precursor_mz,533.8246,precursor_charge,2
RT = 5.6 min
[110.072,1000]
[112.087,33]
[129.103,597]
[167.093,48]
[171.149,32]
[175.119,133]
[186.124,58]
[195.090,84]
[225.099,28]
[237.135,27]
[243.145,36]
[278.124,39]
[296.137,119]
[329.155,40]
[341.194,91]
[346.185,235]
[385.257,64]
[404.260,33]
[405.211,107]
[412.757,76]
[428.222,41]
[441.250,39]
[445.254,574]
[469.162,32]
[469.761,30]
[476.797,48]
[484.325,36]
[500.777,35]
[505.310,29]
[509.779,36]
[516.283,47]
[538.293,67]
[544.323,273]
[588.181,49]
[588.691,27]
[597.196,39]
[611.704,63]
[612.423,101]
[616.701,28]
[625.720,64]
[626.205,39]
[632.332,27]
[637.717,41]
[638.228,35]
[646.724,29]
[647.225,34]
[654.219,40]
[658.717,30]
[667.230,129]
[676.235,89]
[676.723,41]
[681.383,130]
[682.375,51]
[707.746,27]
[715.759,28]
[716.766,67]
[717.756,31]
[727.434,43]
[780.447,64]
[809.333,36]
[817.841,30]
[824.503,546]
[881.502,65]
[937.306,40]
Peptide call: GGKPDKVPIR
ID confidence: confident, 99%
Mass error: +4.8 ppm
Source protein: Uroporphyrinogen decarboxylase (DEACI_1430, A0A8S0XW31)
Organism: Acididesulfobacillus acetoxydans
Residues the ladder does not order: P8-I9
Fragment ions:
* 824.503 = y7
* 175.119 = y1
* 612.423 = y5
* 412.757 = y7 2+
* 385.257 = y3
* 682.375 = b7
* 476.797 = y8 2+
* 727.434 = y6
* 243.145 = b3
* 484.325 = y4
* 112.087 = imm(R-NH3)
* 505.310 = y9 2+

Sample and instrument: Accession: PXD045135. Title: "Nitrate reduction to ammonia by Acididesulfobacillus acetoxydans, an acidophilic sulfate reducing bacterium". The sample under study is from Acididesulfobacillus acetoxydans. Conditions of this sample: strain: DSM 29876; material: cells; medium: anoxic basal medium with glycerol and yeast extract; time: mid-exponential phase; treatment: nitrate as electron acceptor (20 mM nitrate). Protease: trypsin. MS2 spectra: HCD, acquired on Orbitrap Exploris 480.